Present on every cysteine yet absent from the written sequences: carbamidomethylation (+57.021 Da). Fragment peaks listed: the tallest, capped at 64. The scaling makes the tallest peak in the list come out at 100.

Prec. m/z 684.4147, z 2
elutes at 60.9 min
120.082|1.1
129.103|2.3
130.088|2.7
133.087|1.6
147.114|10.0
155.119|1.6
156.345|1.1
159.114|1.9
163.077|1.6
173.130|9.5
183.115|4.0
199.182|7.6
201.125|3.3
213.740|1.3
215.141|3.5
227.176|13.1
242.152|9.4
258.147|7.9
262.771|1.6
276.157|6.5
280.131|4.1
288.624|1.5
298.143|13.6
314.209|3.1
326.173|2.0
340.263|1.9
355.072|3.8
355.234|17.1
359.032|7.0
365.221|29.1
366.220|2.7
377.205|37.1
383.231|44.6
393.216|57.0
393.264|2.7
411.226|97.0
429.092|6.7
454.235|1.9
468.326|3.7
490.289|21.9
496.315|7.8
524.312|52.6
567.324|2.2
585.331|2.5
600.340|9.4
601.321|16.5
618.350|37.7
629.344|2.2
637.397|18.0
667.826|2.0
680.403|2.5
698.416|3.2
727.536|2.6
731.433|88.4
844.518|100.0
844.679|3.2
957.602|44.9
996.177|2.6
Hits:
  [-17.0265]-QVSLLLIQITEK (confidence 0.99)
Formula: C63H110N14O19
Calculated monoisotopic mass: 1366.8072 Da
Precursor error: +5.6 ppm
From protein: Synaptonemal complex protein 1 (SYCP1, Q15431)
Species: Homo sapiens
Residues whose order the peaks leave open: Q1-S3
Identified fragments: y1-H2O at 129.103 | y1-NH3 at 130.088 | y1 at 147.114 | internal SL-CO at 173.130 | a2 at 183.115 | internal LL-CO at 199.182 | internal SL at 201.125 | internal IT at 215.141 | internal LL at 227.176 | internal IQ at 242.152 | y2-H2O at 258.147 | y2 at 276.157 | b3-H2O at 280.131 | b3 at 298.143 | internal SLL at 314.209 | internal LLL at 340.263 | internal LIQ at 355.234 | y6^2 at 366.220 | y3 at 377.205 | a4 at 383.231 | b4-H2O at 393.216 | b4 at 411.226 | y4 at 490.289 | a5 at 496.315 | b5 at 524.312 | y5-H2O at 600.340 | y5-NH3 at 601.321 | y5 at 618.350 | b6 at 637.397 | y6 at 731.433 | y7 at 844.518 | y8 at 957.602

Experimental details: This sample is of Homo sapiens origin. Protein digestion was performed with trypsin. Note that fragmentation was by HCD.